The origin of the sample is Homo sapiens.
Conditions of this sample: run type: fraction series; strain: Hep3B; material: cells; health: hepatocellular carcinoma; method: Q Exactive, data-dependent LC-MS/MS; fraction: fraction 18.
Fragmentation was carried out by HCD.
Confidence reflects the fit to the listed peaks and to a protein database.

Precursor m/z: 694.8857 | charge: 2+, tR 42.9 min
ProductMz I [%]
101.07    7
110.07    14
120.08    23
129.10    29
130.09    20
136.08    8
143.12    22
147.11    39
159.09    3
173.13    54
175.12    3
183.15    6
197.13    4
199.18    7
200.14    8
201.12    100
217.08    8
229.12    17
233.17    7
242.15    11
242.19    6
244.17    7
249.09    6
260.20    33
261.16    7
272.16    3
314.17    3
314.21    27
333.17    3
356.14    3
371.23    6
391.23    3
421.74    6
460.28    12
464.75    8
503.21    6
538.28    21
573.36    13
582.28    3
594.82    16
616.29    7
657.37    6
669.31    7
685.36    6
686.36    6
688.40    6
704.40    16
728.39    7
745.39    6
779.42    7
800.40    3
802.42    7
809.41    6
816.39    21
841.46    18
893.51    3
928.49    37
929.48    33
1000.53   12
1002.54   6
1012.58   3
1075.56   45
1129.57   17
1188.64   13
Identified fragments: 110.07 imm H, 120.08 imm F, 129.10 y1-H2O, 130.09 y1-NH3, 147.11 y1, 173.13 a2, 201.12 b2, 233.17 int. IF-CO, 242.19 y2-H2O, 260.20 y2, 261.16 int. IF, 314.17 int. LAE, 314.21 b3, 356.14 int. SHM, 371.23 y3-H2O, 460.28 y4, 464.75 y8^2+, 503.21 int. FSHM, 538.28 y9^2+, 573.36 y5, 594.82 y10^2+, 685.36 b6, 686.36 precursor-NH3^2+, 704.40 y6, 841.46 y7, 928.49 y8, 929.48 b8, 1000.53 b9, 1075.56 y9, 1129.57 b10, 1188.64 y10
Proposed peptide: SLIFSHMLAELK 90%; alternatively SLIFSHMLAEIK 5%
Mods: none | Error: +2.5 ppm | Intensity explained: 74% | Bond coverage: 10 of 11 | Residues whose order the peaks leave open: S1-L2